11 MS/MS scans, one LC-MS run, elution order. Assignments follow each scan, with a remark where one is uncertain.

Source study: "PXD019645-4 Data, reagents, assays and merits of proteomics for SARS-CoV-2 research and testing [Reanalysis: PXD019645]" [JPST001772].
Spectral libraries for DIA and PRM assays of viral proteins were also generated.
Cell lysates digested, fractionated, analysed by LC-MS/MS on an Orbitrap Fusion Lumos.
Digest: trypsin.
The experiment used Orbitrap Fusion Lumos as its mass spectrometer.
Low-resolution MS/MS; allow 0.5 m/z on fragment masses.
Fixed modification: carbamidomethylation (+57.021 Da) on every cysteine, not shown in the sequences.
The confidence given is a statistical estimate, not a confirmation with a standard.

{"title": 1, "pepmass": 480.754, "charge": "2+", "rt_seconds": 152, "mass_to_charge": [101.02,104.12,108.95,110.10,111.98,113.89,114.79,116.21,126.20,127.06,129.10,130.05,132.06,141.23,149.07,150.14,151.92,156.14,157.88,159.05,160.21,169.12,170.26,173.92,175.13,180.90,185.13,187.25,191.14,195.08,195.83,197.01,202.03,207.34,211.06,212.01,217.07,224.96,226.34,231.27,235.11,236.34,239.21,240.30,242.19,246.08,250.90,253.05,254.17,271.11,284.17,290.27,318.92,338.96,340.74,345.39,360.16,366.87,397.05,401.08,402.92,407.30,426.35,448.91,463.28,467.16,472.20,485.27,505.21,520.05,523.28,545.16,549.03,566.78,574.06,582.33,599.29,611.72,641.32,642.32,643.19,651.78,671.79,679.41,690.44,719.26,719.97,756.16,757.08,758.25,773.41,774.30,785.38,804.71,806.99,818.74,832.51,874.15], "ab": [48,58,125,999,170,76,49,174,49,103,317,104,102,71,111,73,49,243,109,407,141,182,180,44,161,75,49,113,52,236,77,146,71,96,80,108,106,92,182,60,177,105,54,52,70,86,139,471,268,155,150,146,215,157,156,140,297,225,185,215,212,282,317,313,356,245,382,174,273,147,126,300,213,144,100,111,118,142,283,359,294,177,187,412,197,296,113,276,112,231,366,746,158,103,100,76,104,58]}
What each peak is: no assignments
Proposed sequence: no reliable match

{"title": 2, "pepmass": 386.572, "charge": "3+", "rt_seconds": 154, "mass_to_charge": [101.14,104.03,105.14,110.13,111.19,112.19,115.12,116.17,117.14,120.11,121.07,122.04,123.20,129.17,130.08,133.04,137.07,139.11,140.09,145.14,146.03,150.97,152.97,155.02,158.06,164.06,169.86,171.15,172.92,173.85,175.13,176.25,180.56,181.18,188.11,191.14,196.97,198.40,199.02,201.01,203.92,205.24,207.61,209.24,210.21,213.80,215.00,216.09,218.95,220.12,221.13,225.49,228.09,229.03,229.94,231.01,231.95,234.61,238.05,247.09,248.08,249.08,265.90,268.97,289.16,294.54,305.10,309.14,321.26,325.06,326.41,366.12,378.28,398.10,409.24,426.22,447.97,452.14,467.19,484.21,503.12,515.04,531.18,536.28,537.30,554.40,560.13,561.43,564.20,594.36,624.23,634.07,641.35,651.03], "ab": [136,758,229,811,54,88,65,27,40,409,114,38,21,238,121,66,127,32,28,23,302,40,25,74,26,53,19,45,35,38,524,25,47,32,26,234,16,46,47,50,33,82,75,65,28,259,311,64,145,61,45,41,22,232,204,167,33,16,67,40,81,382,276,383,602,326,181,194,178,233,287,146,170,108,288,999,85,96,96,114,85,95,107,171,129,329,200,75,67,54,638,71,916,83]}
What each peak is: no assignments
Proposed sequence: unidentified

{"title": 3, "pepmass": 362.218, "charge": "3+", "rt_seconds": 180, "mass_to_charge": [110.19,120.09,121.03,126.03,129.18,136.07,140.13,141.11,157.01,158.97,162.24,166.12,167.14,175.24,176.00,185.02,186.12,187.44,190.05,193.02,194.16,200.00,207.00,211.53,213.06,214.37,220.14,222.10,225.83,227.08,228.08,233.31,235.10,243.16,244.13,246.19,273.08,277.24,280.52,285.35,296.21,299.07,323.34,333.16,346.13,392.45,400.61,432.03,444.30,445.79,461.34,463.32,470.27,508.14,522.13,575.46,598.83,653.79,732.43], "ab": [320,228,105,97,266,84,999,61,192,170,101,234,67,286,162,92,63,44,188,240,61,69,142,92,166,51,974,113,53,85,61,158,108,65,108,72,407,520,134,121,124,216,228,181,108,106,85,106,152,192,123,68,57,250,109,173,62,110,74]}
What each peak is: no assignments
Proposed sequence: none found

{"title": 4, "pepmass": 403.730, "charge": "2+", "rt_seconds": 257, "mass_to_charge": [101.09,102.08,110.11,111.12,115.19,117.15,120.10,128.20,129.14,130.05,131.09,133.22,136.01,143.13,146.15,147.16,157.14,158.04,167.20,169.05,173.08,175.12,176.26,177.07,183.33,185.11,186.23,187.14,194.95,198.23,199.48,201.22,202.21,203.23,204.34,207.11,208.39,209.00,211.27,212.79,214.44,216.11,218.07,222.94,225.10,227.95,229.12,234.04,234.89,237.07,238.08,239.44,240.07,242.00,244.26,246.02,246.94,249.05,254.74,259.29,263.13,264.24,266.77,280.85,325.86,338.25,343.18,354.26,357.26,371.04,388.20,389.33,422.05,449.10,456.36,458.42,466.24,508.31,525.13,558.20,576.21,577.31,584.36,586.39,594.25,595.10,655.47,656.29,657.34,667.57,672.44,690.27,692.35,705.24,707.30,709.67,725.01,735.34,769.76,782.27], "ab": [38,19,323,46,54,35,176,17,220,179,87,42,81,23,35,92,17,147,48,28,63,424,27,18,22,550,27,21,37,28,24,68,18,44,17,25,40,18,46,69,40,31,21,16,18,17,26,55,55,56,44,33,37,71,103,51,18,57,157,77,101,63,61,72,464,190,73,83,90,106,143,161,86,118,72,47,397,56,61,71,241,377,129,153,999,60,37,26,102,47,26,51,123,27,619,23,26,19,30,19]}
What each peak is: no assignments
Proposed sequence: no peptide assigned

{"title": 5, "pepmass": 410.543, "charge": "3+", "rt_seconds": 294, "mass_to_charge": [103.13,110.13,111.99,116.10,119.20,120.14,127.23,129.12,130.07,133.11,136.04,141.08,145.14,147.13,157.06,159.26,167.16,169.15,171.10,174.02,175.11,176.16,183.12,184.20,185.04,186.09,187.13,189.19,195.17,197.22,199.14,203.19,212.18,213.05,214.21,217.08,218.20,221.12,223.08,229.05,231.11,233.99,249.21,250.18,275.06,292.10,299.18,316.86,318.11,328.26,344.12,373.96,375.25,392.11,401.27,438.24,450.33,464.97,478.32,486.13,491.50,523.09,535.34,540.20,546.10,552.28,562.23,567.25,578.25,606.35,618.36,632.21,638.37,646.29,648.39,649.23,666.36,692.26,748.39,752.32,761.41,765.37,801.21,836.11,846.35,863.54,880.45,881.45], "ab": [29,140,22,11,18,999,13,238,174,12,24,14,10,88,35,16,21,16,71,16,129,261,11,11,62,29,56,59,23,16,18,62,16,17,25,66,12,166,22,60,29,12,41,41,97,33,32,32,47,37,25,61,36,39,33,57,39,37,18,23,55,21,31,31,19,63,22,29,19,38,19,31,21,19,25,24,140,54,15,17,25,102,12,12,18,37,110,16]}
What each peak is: no assignments
Proposed sequence: none found

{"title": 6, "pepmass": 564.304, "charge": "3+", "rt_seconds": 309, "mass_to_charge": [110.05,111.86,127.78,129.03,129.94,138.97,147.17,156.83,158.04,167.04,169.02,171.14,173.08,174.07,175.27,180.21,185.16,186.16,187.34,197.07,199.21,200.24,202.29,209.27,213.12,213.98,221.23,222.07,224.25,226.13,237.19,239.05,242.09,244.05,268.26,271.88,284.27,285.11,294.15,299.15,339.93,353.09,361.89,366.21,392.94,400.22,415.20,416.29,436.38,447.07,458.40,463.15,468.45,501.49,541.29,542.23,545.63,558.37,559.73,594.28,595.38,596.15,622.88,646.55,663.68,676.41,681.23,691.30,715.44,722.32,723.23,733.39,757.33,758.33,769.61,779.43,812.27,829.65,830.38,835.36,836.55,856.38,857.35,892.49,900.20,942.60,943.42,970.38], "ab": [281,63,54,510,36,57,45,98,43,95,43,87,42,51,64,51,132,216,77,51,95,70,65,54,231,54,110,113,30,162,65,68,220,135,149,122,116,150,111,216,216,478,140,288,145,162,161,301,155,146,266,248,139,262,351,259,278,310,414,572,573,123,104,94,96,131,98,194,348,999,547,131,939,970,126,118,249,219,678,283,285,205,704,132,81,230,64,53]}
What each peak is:
400.22: y3 +QPR
594.28: y5 +GH
722.32: y6 +Q
361.89: y6(2+)
835.36: y7 +I
757.33: b7
856.38: b8 +V
646.55: b12(2+)
129.03: a1
242.09: a2
558.37: precursor-H2O(3+)
110.05: imm. H
723.23: y6 iso1
Proposed sequence: RLSTSPDVIQGHQPR
Conf.: leaning, 70%
Close rivals: another sequence or form, doubtful, 30%

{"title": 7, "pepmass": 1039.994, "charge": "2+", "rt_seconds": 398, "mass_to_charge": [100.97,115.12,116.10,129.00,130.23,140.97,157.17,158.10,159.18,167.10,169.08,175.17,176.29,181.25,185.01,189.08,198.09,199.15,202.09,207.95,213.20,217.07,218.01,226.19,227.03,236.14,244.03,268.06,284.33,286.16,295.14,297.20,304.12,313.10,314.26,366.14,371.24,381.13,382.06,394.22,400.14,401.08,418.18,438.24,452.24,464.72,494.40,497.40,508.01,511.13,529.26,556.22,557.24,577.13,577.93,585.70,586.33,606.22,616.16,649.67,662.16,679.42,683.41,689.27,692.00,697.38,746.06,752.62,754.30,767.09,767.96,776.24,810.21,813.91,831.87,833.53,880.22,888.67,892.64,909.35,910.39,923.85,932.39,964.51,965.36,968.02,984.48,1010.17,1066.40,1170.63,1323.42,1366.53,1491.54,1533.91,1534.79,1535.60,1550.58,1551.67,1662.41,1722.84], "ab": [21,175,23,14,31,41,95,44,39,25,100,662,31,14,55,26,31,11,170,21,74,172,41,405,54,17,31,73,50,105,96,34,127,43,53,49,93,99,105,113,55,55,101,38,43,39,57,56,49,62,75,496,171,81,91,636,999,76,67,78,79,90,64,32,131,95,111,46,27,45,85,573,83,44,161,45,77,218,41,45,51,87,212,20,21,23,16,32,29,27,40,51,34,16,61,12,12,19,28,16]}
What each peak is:
175.17: y1 +R
556.22: y4 +PFH
984.48: y8
1170.63: y9 +W
585.70: y9(2+)
692.00: y11(2+) +PD
888.67: y15(2+)
932.39: y16(2+) +S
217.07: b2 +SE
304.12: b3 +S
529.26: b5 +PQ
697.38: b7 +PA
909.35: b9 +PD
157.17: y1-H2O
295.14: y2-NH3
910.39: y7-NH3
286.16: b3-H2O
511.13: b5-H2O
679.42: b7-H2O
189.08: a2
776.24: y13(2+) or b8-H2O
557.24: y4 iso1
Proposed sequence: SESPQPAPDWGSQRPFHR
Conf.: confident, 99%
Calculated mass: 2077.9718 Da; Matched intensity: 43%; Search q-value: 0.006

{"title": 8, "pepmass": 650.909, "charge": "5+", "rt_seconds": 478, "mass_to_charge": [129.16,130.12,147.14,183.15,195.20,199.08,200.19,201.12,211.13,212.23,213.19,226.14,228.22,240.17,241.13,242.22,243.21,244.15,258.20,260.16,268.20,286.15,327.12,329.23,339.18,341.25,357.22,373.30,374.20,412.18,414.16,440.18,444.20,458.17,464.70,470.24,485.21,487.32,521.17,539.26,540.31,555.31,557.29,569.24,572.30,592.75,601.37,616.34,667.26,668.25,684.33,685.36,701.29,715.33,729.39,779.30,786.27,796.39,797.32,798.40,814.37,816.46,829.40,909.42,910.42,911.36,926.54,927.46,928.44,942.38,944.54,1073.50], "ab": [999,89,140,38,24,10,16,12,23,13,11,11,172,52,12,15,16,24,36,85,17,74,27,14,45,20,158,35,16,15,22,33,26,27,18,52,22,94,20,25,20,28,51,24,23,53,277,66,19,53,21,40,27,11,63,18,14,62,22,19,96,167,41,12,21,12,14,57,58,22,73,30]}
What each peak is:
147.14: y1 +K
260.16: y2 +L
373.30: y3 +L
601.37: y5 +DI
183.15: b2 +[Gln->pyro-Glu]-QA
557.29: b5 +EMN
928.44: b8 +HYA
129.16: y1-H2O
944.54: y9-H2O
910.42: b8-H2O
911.36: b8-H2O iso1
Proposed sequence: [Gln->pyro-Glu]-QAEMNHYALFKCYM[Oxidation]FLKNCGSGDILLK
Conf.: fairly confident, 95%
Calculated mass: 3249.5120 Da; Matched intensity: 44%

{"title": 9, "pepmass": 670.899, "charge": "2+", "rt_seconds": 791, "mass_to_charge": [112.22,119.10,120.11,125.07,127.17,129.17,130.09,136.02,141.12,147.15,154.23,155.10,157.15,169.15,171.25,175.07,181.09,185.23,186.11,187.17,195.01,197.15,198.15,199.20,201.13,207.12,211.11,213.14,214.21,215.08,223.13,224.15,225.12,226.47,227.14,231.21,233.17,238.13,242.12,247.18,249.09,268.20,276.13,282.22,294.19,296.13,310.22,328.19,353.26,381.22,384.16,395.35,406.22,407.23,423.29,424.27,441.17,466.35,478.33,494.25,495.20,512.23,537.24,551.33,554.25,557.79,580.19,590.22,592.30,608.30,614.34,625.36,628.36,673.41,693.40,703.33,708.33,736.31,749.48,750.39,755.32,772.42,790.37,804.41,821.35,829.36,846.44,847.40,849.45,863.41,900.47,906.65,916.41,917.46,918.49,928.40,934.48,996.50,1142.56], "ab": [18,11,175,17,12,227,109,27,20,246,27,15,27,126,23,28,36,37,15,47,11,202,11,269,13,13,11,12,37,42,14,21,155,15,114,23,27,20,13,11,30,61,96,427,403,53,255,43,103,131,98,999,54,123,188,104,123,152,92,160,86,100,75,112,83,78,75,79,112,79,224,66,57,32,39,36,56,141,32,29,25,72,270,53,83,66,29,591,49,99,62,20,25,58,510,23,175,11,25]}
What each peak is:
147.15: y1 +K
310.22: y2 +Y
423.29: y3 +I
537.24: y4 +N
821.35: y6 +RQ
934.48: y7 +I
407.23: b3 +RIH
918.49: b7
406.22: y3-NH3
917.46: y7-NH3
900.47: b7-H2O
129.17: a1 or y1-H2O
136.02: imm. Y
Proposed sequence: RIHIRQNIYK
Conf.: fairly confident, 85%
Close rivals: another sequence or form, doubtful, 15%
Calculated mass: 1339.7837 Da; Matched intensity: 21%; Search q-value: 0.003

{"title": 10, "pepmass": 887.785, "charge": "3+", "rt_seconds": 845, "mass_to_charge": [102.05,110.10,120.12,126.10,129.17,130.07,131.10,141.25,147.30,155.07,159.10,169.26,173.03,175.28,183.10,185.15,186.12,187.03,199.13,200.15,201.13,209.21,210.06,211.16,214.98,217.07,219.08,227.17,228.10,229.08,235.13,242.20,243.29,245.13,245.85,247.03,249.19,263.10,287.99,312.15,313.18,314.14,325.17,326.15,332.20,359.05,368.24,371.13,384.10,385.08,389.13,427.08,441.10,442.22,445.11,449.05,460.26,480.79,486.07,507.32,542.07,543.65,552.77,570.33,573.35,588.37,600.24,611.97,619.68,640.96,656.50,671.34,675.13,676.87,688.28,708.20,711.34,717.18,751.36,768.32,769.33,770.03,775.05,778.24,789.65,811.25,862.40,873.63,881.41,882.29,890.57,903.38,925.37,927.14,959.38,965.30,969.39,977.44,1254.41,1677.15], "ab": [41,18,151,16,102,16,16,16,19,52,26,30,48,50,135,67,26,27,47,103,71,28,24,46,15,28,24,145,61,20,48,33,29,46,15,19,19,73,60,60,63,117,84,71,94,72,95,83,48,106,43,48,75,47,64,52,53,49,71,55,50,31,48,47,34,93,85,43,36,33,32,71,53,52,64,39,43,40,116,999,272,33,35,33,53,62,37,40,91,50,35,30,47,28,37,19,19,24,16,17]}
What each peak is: no assignments
Proposed sequence: unknown

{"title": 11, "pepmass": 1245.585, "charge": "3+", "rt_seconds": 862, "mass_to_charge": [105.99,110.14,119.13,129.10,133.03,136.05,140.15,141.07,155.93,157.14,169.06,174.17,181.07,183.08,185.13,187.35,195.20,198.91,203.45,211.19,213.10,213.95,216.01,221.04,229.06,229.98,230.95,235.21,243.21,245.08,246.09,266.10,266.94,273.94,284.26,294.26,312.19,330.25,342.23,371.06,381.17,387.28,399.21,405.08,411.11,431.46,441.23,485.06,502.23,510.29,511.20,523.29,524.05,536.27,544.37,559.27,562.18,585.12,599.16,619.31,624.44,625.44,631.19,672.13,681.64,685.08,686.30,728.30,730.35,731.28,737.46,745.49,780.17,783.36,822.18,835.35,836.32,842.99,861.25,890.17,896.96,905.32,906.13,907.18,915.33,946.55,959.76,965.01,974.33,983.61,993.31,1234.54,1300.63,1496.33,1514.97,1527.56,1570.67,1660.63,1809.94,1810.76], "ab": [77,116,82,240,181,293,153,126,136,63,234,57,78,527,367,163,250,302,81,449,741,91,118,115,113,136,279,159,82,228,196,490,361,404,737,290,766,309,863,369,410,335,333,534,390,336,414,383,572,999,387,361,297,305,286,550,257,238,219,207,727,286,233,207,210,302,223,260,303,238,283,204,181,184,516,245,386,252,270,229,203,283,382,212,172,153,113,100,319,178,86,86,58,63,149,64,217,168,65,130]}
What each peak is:
284.26: y2 +HK
510.29: y4 +PE
624.44: y5 +N
737.46: y6 +L
836.32: y7 +V
1809.94: y16
230.95: b2 +ET
330.25: b3 +V
129.10: y1-H2O
266.10: y2-H2O
213.10: b2-H2O
312.19: b3-H2O
399.21: b4-H2O
562.18: b5-H2O
835.35: b7-H2O
110.14: imm. H
136.05: imm. Y
511.20: y4 iso1
625.44: y5 iso1
Proposed sequence: ETVSYCLIDDECPLMVPAFDKSEAQVLNPEHK
Conf.: fairly confident, 90%
Calculated mass: 3733.7314 Da; Matched intensity: 29%; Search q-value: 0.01